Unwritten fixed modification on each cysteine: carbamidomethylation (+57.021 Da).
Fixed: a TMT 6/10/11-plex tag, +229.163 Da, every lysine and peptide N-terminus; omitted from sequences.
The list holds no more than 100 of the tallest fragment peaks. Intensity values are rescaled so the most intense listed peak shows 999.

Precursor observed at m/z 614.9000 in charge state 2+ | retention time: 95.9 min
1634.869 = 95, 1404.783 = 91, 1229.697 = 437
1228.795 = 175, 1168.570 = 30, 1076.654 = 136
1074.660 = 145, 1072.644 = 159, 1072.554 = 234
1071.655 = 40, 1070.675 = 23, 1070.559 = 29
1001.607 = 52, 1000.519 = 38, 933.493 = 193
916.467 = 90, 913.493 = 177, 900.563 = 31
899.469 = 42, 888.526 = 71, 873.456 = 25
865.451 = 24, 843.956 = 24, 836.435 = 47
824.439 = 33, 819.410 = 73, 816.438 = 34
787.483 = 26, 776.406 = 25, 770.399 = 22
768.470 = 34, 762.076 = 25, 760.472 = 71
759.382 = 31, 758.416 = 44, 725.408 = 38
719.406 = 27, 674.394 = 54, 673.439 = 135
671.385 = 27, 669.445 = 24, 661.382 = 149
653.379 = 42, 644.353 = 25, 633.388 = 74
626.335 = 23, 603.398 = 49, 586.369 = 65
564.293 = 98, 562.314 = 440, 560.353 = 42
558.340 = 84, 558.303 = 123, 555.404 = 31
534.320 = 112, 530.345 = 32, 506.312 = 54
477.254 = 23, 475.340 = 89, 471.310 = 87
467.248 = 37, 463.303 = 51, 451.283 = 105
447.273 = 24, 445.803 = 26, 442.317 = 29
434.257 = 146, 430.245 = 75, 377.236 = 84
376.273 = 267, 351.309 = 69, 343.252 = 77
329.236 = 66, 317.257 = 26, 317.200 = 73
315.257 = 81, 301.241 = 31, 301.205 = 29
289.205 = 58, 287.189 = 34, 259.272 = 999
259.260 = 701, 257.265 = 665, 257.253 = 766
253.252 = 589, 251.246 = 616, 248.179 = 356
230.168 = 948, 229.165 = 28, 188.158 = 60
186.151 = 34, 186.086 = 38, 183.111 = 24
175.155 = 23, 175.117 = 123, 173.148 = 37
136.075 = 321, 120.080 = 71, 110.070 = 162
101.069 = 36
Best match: VIINPSK [highly likely]
Monoisotopic mass: 1227.7957 Da; Error: -8.3 ppm; Cleavages seen: 6 of 6; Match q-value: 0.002; Measured neutral mass: 1227.785 Da; Stretches of unproven order: none
Ions assigned:
230.17 cleaved tag
301.24 a1
329.24 b1
376.27 y1
442.32 b2
463.30 y2
555.40 b3
560.35 y3
669.45 b4
674.39 y4
787.48 y5
900.56 y6
1228.80 precursor

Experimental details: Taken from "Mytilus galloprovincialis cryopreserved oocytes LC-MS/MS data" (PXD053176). organism=Mytilus galloprovincialis. Sample details: material: oocytes; multiplexed conditions: seawater control, DMSO 1.5 M, ethylene glycol 1.5 M, each cryoprotectant with flash freezing or monitored slow freezing; fraction: 7. Proteins were cut into peptides with trypsin. MS instrument: LTQ Orbitrap Elite.